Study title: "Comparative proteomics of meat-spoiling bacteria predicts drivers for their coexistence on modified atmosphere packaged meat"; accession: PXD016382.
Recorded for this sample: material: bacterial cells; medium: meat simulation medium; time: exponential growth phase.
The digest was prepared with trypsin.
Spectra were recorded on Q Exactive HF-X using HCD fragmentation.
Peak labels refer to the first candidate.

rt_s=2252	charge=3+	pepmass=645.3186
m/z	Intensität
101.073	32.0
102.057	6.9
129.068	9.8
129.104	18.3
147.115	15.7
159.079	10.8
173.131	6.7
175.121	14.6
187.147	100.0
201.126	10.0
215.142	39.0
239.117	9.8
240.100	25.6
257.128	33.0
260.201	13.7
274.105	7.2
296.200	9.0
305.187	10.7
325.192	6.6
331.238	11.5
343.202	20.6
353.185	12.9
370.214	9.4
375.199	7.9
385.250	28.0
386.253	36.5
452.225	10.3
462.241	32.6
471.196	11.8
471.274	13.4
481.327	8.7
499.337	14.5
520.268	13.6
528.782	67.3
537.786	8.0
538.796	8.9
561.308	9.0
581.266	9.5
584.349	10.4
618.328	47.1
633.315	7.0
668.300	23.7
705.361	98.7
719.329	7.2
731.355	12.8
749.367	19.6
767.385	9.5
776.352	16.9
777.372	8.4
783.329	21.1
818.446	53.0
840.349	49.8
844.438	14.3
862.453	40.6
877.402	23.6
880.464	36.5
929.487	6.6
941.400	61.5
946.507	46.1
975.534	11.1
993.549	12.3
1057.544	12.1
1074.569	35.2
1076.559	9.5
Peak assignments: 147.12 y1 +K; 305.19 y3 +TG; 452.23 y4 +M[Oxidation]; 581.27 y5 +E; 668.30 y6 +S; 783.33 y7 +D; 840.35 y8 +G; 941.40 y9 +T; 767.39 b7; 880.46 b8 +L; 993.55 b9 +I; 129.10 y1-H2O; 719.33 y7-CH4SO; 776.35 y8-CH4SO; 877.40 y9-CH4SO; 240.10 b2-H2O; 749.37 b7-H2O; 862.45 b8-H2O; 975.53 b9-H2O; 538.80 b10-H2O++; 102.06 a1; 274.11 int. TGD; 385.25 int. LITG; 101.07 Q immonium
Best match: EQGIHTTLITGDSEM[Oxidation]TGK (0.99)
Theoretical neutral mass: 1932.9099 Da; Precursor error: +12.4 ppm; Intensity explained: 36%; Organism: Leuconostoc gelidum
Probable second peptide in the scan: TIQQLSGVSAER [z=2] - 175.12 y1; 215.14 b2; 343.20 b3; 561.31 y5; 584.35 b5; 618.33 y6; 705.36 y7; 818.45 y8; 946.51 y9; 1074.57 y10